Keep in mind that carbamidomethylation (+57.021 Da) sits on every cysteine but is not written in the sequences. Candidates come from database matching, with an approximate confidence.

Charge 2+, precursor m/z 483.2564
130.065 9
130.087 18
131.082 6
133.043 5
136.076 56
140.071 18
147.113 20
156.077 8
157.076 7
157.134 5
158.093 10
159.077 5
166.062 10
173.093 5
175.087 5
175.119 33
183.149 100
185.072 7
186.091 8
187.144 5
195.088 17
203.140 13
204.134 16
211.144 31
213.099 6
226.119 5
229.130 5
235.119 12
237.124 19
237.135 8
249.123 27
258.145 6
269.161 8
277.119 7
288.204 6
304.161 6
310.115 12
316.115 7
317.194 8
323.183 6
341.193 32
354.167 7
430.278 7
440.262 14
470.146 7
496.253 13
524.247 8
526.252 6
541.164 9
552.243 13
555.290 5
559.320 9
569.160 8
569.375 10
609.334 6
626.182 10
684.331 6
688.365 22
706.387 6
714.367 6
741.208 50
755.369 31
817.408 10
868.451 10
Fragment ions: 130.087 y(1)-NH3, 147.113 y(1), 183.149 a(2), 204.134 y(2), 211.144 b(2), 316.115 int AED, 323.183 y(3)-H2O, 341.193 y(3), 440.262 y(4), 526.252 b(5), 555.290 y(5), 684.331 y(6), 755.369 y(7), 868.451 y(8)
Peptide: PLAEDVHGK
Probability: 99%
Other contenders: -
Mods: none
Chemical formula: C42H68N12O14
Precursor error: +0.5 ppm
Backbone bonds with an ion: 8 of 8
Protein match: Apolipoprotein A-IV (APOA4, F6RZ27)
Position in protein: 272-280
Peptide ends: one end was not made by the enzyme
Order taken from the database: none

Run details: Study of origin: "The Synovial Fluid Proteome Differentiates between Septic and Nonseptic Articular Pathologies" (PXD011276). Taxon: Equus caballus. Protease: trypsin. Data acquired on Q Exactive.